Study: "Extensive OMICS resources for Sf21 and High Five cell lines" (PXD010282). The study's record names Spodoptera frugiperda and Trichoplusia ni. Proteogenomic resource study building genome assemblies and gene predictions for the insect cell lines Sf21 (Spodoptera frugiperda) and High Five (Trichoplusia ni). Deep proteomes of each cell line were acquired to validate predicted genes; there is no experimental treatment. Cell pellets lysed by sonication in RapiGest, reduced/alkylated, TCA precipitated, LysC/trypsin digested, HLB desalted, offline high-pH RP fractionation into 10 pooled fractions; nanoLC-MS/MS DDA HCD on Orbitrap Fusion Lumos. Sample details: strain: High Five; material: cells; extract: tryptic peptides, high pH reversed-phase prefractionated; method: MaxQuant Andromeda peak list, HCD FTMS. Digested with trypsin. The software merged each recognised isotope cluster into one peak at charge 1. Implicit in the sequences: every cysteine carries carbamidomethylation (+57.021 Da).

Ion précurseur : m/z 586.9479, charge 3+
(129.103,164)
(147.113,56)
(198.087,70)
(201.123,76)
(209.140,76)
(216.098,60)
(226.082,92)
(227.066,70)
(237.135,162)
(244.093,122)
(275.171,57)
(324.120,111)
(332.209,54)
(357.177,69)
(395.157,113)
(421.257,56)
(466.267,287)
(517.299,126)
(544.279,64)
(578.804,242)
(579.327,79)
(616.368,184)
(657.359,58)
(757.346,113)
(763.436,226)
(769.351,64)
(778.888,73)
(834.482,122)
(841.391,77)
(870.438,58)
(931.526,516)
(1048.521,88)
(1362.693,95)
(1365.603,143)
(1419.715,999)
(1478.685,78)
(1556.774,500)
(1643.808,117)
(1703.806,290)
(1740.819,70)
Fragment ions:
int. GAS-H2O	198.087
int. GAS	216.098
y4	579.327
y13²⁺	778.888
y8	1048.521
y11	1362.693
y12	1419.715
y13	1556.774
y14	1643.808
Sequences that fit:
#1 DSHGASRPWADYQLR (confidence 90%)
Modifications: none | Formula: C76H111N25O24 | Calculated monoisotopic mass: 1757.8234 Da | Explained intensity: 34% | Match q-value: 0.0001 | Source protein: Glycogen debranching enzyme (LOC113495376, A0A7E5VNL0) | Protein positions: 1415-1429 | Observed mass: 1757.822 Da | Order not shown by the fragments: A5-R7, P8-D11, Y12-R15